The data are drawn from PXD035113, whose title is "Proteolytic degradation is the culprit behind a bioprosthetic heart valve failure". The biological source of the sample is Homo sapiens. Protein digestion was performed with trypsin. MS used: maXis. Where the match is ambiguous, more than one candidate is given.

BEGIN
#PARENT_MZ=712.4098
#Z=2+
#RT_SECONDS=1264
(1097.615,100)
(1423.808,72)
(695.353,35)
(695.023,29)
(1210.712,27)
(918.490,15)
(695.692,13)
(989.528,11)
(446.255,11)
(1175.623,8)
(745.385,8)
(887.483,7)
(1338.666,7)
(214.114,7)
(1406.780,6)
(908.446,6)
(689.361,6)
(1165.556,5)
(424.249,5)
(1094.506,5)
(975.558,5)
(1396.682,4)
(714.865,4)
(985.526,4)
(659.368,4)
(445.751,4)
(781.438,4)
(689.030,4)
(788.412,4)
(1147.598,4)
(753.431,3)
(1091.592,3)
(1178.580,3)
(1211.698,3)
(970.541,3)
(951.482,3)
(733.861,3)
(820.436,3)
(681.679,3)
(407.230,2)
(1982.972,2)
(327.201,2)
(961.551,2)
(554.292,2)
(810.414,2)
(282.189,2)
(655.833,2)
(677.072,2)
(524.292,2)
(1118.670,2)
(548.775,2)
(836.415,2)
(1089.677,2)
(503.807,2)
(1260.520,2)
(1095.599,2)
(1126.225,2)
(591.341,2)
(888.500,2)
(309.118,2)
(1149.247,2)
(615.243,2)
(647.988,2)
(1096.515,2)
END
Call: VNLPIVERPVC(cam)K (50%); or VNLPLVERPVC(cam)K (50%)
Precursor neutral mass: 1422.805 Da
Explained peaks for the first candidate:
327.201 b3
407.230 b4-NH3
424.249 b4
659.368 y5
788.412 y6
887.483 y7
1097.615 y9
1210.712 y10
1423.808 parent